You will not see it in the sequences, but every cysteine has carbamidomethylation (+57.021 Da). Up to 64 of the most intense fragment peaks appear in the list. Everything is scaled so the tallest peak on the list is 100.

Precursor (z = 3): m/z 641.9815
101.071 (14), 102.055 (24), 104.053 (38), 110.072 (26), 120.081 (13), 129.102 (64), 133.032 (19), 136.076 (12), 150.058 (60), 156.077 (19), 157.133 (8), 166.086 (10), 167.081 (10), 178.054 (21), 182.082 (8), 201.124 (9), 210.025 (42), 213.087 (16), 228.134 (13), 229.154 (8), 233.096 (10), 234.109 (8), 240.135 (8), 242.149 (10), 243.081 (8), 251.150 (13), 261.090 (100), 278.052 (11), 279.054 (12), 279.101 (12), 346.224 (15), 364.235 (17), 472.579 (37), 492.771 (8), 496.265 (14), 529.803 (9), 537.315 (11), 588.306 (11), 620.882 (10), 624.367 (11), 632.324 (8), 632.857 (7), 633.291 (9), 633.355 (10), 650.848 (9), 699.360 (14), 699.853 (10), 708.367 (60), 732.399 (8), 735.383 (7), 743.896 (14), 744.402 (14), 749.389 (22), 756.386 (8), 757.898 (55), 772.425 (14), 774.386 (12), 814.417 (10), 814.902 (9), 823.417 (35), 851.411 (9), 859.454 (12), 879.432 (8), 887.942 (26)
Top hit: RKTSDALSKAQNDVMEM
Assignment confidence: 0.98
PTMs: none
Theoretical neutral mass: 1922.9190 Da
Precursor mass error: +1.9 ppm
Cleavages seen: 10 of 16
From protein: B-cell receptor-associated protein 29 (BCAP29, Q9UHQ4)
Protein positions: 192-208
Taxon: Homo sapiens
Peak labels: y1 = 150.058, y2 = 279.101, y11^2+ = 633.291, b5 = 588.306, b7 = 772.425, b8 = 859.454, b10^2+ = 529.803, b12^2+ = 650.848, b13^2+ = 708.367, b14^2+ = 757.898, b15^2+ = 823.417, b16^2+ = 887.942, y2-18 = 261.090, b13-18^2+ = 699.360, b13-17^2+ = 699.853, b14-17^2+ = 749.389, b15-18^2+ = 814.417, b15-17^2+ = 814.902, b16-17^2+ = 879.432, int. LS = 201.124, Q immonium = 101.071, E immonium = 102.055, M immonium = 104.053

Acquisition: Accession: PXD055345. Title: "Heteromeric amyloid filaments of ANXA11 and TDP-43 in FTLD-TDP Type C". Taxonomy: Homo sapiens. Recorded for this sample: material: prefrontal cortex, sarkosyl-insoluble filament extract; clinical group: FTLD-TDP type C; extract: sarkosyl-insoluble, chymotrypsin digest; fraction: 4. Digestion of the proteins employed chymotrypsin. Mass spectrometer: Q Exactive Plus. Fragmentation method: HCD.